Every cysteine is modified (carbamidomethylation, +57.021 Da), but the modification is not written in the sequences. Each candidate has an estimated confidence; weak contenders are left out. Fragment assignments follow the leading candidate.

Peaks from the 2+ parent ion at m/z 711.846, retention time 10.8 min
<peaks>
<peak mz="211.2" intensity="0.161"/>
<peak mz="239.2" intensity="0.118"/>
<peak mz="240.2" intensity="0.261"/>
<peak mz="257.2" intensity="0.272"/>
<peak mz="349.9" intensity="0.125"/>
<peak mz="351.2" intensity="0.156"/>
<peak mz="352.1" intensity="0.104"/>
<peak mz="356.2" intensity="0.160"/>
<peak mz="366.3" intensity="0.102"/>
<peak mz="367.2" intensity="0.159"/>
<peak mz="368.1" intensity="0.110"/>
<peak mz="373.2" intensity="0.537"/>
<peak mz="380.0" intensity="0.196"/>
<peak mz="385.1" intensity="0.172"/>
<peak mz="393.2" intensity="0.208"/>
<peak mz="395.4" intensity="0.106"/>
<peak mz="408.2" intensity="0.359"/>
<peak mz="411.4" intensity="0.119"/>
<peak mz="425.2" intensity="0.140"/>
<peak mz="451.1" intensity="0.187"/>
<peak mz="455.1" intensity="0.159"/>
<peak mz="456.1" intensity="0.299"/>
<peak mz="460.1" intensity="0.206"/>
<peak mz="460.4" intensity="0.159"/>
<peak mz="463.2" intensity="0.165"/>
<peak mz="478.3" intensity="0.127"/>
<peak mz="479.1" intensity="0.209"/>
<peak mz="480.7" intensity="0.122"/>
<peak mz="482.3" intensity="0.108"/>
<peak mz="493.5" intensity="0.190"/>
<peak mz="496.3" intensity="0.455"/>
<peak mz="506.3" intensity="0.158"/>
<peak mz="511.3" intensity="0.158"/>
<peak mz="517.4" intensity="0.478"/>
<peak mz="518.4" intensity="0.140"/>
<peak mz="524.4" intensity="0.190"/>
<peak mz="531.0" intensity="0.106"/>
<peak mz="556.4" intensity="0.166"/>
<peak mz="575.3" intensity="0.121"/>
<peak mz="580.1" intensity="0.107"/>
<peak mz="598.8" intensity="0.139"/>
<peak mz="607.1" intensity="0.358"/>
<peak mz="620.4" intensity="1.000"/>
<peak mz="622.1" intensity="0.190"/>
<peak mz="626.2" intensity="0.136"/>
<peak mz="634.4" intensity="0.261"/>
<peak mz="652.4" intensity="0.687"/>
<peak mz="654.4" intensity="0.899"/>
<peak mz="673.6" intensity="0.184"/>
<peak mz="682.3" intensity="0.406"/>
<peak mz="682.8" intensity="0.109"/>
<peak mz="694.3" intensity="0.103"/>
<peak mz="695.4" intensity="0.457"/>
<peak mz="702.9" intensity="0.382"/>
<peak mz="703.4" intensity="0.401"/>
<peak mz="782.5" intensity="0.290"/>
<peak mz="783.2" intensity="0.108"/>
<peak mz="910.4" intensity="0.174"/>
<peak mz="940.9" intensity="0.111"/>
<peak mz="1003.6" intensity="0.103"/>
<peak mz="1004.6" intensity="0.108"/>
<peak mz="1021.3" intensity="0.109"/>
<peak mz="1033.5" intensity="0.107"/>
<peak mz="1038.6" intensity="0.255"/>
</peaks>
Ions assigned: b2-18 at 239.2, b2-17 at 240.2, b2 at 257.2, y3-17 at 356.2, b3-18 at 367.2, y3 at 373.2, b3 at 385.1, y4 at 460.4, b4-17 at 496.3, y5 at 517.4, y5 13C at 518.4, y6 at 654.4, precursor-18^2 at 702.9, y7 at 782.5, y8 at 910.4, b9-17 at 1033.5, y9 at 1038.6
Proposed peptides:
- QQQQQQHGSPTR, firm, 99%
Backbone bonds with an ion: 8 of 11
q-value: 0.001
Protein match: Protein FAM117B (FAM117B, Q6P1L5)
Protein positions: 45-56
Measured neutral mass: 1421.677 Da
Order not shown by the fragments: P10-R12

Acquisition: The sample is from Homo sapiens. Sample details: method: Orbitrap Fusion Lumos, label-free. Proteins were digested with trypsin. Fragmentation mode: HCD. Fragment m/z values are accurate only to about 0.5.